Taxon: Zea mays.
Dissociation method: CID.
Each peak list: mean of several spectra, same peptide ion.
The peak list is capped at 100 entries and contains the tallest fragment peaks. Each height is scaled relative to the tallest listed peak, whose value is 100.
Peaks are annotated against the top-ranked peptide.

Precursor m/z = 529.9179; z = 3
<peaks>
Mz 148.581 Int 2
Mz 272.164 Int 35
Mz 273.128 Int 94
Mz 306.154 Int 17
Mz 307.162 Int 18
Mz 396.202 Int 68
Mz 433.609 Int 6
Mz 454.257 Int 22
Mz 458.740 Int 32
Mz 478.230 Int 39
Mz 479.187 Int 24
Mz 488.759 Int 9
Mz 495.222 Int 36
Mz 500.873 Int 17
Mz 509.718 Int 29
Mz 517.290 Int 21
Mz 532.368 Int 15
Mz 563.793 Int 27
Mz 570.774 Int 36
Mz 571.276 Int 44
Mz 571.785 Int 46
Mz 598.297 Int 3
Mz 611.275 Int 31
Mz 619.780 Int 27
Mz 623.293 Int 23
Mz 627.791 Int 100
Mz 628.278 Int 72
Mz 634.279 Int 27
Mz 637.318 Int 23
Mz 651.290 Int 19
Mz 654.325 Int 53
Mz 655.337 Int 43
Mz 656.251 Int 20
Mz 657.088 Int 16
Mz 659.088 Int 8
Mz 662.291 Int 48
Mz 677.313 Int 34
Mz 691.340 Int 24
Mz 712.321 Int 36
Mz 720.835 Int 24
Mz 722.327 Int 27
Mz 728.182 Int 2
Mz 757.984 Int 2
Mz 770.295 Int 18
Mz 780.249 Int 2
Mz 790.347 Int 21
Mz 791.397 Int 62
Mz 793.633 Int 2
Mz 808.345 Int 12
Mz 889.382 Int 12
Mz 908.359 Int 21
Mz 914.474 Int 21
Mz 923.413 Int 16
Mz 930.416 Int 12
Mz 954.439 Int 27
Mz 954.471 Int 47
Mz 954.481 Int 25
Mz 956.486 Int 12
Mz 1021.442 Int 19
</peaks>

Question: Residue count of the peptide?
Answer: 11 residues long.

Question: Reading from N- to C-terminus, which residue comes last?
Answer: Arginine, written R.

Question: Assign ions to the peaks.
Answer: 517.290 [y4], 654.325 [y5], 791.397 [y6], 396.202 [y6++], 954.471 [y7], 570.774 [y8++], 627.791 [y9++], 720.835 [y10++], 634.279 [b4], 637.318 [y5-NH3], 712.321 [y10-NH3++], 306.154 [a2], 571.276 [y8++ M+1], 571.785 [y8++ M+2], 655.337 [y5 M+1]

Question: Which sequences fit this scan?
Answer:
1) FWNWYHHWVGR	0.99